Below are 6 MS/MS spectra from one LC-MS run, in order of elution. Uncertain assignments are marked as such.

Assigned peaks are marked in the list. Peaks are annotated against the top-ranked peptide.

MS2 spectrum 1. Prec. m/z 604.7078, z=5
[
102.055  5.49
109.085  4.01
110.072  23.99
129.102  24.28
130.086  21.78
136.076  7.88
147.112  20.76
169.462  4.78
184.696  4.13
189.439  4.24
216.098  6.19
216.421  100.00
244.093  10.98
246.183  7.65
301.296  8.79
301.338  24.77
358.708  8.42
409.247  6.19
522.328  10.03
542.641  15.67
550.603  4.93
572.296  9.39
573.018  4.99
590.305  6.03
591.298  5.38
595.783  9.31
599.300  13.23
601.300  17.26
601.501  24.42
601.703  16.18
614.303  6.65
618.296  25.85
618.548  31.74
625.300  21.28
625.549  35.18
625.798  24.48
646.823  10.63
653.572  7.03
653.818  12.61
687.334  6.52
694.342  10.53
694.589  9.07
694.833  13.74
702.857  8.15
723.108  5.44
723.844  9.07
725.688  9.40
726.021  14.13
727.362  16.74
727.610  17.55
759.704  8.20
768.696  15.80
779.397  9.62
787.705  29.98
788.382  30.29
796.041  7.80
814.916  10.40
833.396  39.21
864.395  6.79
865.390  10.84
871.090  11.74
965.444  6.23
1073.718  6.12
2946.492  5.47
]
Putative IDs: none found

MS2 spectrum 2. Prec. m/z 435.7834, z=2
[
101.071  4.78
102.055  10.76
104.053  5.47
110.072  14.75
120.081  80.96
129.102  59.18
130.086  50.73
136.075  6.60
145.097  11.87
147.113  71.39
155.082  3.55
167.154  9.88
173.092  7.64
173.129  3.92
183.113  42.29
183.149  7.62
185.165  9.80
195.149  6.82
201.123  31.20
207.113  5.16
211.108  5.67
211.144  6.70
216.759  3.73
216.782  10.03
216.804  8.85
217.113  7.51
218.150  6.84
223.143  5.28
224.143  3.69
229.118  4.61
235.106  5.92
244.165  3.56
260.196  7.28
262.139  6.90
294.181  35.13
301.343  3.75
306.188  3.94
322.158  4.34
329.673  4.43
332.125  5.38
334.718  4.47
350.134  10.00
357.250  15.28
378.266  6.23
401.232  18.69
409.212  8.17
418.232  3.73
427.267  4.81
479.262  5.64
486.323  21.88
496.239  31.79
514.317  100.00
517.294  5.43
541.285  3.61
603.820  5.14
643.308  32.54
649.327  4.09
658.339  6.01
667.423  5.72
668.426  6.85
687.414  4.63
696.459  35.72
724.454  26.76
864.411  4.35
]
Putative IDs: unknown

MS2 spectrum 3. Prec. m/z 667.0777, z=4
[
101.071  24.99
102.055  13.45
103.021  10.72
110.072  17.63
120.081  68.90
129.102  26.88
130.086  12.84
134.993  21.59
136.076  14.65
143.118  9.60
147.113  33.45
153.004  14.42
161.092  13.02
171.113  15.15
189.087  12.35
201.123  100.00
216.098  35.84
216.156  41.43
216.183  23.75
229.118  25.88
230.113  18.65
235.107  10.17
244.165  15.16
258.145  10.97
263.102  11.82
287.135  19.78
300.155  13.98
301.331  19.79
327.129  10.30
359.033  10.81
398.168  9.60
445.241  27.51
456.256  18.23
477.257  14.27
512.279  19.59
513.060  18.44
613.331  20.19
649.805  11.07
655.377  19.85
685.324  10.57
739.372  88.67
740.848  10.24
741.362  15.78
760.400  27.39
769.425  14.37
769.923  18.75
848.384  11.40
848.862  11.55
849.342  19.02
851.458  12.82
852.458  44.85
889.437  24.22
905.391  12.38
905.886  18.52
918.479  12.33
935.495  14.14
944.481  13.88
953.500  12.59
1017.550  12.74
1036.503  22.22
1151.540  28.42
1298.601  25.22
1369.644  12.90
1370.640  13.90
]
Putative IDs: not identified

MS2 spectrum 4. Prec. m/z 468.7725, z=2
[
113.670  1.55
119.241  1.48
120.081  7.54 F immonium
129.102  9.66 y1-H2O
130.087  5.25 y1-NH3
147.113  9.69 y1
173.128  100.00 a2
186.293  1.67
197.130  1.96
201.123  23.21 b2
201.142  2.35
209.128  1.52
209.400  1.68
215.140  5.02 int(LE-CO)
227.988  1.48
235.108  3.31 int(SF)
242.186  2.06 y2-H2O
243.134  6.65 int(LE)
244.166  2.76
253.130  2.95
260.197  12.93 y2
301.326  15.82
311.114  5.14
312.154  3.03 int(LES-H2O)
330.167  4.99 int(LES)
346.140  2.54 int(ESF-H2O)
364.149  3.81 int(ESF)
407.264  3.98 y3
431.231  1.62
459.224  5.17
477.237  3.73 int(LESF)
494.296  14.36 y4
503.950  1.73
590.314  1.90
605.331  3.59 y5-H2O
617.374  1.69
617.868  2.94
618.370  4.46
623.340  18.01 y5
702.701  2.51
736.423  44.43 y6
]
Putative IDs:
1) SLLESFLK (prob. 0.98)
Source protein: Sorting nexin-19 (Snx19, Q6P4T1)
Location: 636-643
Taxon: Mus musculus

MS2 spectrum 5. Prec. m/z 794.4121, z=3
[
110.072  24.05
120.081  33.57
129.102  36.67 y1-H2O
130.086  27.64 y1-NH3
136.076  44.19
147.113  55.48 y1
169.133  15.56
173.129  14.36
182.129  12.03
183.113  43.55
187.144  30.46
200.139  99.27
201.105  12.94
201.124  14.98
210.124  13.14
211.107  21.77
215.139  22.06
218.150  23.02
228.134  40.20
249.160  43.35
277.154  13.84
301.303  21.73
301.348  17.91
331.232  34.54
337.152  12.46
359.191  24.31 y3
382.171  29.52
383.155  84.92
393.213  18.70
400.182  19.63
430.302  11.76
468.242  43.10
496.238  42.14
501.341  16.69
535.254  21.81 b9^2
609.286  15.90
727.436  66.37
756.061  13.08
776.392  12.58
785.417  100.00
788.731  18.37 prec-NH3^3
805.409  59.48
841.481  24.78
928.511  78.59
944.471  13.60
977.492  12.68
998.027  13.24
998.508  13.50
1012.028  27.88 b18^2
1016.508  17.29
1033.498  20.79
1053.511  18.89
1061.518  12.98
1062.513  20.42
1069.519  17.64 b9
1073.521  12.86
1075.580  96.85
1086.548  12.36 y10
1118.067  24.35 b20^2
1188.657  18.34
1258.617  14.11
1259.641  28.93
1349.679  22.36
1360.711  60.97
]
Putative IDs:
1) DNENQRLQALLNTLRDGAPDK (prob. 0.60)
Probable second peptide in the scan: QVGDIFSNPEAVLAK (2+, m/z 794.42): y2 218.15, b2 228.13, y3 331.23, b4 400.18, y4 430.30, y5 501.34, y7 727.44, y8 841.48, y9 928.51, y10 1075.58, y11 1188.66, y13 1360.71

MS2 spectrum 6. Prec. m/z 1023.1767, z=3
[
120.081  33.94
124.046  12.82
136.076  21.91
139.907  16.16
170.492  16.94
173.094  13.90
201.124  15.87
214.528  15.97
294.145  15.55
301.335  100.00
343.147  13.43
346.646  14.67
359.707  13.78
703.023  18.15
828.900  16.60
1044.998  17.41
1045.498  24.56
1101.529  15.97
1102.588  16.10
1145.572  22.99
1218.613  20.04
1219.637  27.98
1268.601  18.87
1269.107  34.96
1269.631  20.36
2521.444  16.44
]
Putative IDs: not identified

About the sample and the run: Species of origin: Mus musculus. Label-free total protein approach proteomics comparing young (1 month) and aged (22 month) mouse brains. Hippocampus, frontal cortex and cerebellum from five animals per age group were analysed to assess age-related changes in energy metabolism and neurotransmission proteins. Sample details: strain: C57BL/10J; extract: SDS lysate, MED FASP LysC and trypsin digest. The peptides come from proteins digested with trypsin. Which instrument and fragmentation? Q Exactive HF and HCD.